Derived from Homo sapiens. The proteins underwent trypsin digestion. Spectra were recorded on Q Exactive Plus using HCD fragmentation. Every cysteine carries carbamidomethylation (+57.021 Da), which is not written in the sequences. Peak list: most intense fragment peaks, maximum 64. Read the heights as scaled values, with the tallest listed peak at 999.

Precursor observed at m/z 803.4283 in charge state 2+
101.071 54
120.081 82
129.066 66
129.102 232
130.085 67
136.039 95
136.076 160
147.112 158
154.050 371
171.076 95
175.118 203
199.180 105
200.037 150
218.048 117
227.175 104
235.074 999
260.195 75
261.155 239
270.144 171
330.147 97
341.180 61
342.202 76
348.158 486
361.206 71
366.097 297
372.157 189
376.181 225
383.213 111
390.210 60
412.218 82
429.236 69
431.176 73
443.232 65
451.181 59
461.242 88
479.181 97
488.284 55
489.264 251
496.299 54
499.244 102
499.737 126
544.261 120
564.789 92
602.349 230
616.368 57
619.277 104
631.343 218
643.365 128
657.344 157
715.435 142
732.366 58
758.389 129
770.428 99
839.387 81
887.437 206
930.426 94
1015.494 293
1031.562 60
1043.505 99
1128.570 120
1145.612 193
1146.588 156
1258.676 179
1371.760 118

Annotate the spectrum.
147.112 (y1 +K), 261.155 (y2 +N), 376.181 (y3 +D), 489.264 (y4 +I), 602.349 (y5 +L), 715.435 (y6 +L), 1145.612 (y10), 1258.676 (y11 +L), 1371.760 (y12 +I), 235.074 (b2 +SM[+15.9949]), 348.158 (b3 +I), 461.242 (b4 +L), 129.102 (y1-H2O), 130.085 (y1-NH3), 1128.570 (y10-NH3), 564.789 (y10-NH3++), 171.076 (b2-CH4SO), 330.147 (b3-H2O), 443.232 (b4-H2O), 342.202 (internal ILD), 429.236 (internal ILDS), 431.176 (internal DSEV)

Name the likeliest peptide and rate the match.
SM[+15.9949]ILDSEVLLIDNK, high

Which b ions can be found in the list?
b2, b3 and b4.

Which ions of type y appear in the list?
y1, y2, y3, y4, y5, y6, y10, y11 and y12.

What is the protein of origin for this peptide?
DNA ligase 3 (LIG3, P49916), residues 554 to 567.